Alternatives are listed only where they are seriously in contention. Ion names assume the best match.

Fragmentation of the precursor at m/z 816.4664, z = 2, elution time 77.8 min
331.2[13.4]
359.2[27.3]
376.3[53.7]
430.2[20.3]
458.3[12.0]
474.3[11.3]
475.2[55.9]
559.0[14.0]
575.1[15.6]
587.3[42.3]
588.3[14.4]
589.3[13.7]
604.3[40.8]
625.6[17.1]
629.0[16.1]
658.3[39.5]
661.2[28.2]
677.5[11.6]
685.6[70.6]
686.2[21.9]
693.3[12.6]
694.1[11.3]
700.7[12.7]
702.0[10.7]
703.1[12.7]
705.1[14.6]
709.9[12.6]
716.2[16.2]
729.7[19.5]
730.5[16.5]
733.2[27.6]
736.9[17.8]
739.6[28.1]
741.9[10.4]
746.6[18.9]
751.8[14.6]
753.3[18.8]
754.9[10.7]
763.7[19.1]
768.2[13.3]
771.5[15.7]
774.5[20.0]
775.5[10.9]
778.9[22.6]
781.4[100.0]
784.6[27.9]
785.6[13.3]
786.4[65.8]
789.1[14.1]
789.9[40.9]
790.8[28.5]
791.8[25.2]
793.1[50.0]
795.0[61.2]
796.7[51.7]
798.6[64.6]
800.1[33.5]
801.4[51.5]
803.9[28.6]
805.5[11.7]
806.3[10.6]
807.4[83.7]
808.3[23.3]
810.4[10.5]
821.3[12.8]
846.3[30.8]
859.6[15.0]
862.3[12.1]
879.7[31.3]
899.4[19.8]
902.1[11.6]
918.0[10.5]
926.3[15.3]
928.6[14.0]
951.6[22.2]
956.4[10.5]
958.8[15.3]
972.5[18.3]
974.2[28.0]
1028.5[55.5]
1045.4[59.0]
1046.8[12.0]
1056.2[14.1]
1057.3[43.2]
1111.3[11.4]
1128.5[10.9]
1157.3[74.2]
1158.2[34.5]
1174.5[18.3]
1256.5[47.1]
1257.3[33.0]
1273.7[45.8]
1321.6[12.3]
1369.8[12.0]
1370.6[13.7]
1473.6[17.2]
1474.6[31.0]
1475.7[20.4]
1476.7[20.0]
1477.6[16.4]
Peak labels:
376.3 y1
475.2 y2
604.3 y3
733.2 y4
846.3 y5
1045.4 y7
1174.5 y8
1273.7 y9
359.2 b1
458.3 b2
587.3 b3
658.3 b4
786.4 b5
899.4 b6
1028.5 b7
1256.5 b9
331.2 a1
430.2 a2
807.4 p-H2O(2+)
588.3 b3 M+1
1257.3 b9 M+1
Best match: [TMT6plex]-EVEAQLEEVK[TMT6plex] (0.99)
Chemical formula: C66[13C]8H124N14[15N]2O24
Matched intensity: 31%
Bonds covered: 9 of 9
Organism: Mus musculus
Precursor neutral mass: 1630.918 Da
Order taken from the database: none

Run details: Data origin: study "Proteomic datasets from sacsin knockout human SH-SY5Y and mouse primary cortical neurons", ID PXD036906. Biological source: Mus musculus. Enzymatic digestion was performed using trypsin. Which fragmentation method? CID. Fragment tolerance: 0.5 m/z.